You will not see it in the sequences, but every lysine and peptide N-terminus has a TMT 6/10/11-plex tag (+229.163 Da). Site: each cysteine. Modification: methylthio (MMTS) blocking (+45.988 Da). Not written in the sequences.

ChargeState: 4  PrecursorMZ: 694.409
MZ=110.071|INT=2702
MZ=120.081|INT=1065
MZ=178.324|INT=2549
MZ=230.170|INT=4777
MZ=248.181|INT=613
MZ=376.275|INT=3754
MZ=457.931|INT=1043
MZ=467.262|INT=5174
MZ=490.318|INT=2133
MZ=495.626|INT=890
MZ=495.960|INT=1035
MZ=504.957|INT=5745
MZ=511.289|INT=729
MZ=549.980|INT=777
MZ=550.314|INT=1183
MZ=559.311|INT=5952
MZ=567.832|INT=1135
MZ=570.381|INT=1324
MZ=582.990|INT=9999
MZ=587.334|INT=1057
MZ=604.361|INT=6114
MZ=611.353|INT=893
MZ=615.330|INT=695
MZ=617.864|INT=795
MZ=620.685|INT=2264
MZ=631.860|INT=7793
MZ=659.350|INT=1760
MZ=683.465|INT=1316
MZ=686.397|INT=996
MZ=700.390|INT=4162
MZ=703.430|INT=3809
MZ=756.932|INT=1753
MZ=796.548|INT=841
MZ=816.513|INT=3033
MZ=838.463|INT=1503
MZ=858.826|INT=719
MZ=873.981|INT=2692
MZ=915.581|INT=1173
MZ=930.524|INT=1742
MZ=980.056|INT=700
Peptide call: DDFKGLQHLYALVLVNNK
Probability: 99%
Competing matches: none close
Mods: only the fixed ones
Calculated monoisotopic mass: 2773.6099 Da
Explained intensity: 83%
Cleavages seen: 13 of 17
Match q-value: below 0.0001
Source protein: Biglycan (Bgn, P28653)
Position in protein: 109-126
Species: Mus musculus
Stretches of unproven order: D1-G5
Fragment annotation:
110.071 H immonium
120.081 F immonium
230.170 whole tag
376.275 y1
467.262 b8^3
490.318 y2
504.957 b9^3
511.289 b5^2
559.311 b10^3
567.832 b6^2
582.990 b11^3
587.334 y3-17
604.361 y3
620.685 b12^3
631.860 b7^2
686.397 y4-17
700.390 b8^2
703.430 y4
756.932 b9^2
816.513 y5
838.463 b10^2
873.981 b11^2
915.581 y6
930.524 b12^2
980.056 b13^2

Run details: The sample originates from Mus musculus. Tissue proteins extracted, trypsin digested, TMT 10-plex labeled and pooled; acetyl-lysine immunoaffinity enrichment, then TiO2 phosphopeptide enrichment of flow-through; 2D nanoLC-MS/MS on Dionex UltiMate 3000 with Orbitrap Fusion Lumos, MS2 quantification. The sample: strain: C57BL/6J; material: quadriceps muscle; extract: TiO2 phosphopeptide enrichment (acetyl-lysine flow-through); sex: female; mixed groups: young, aged, aged + Corylin, pooled reference. Digestion: trypsin. Instrument used: Orbitrap Fusion Lumos.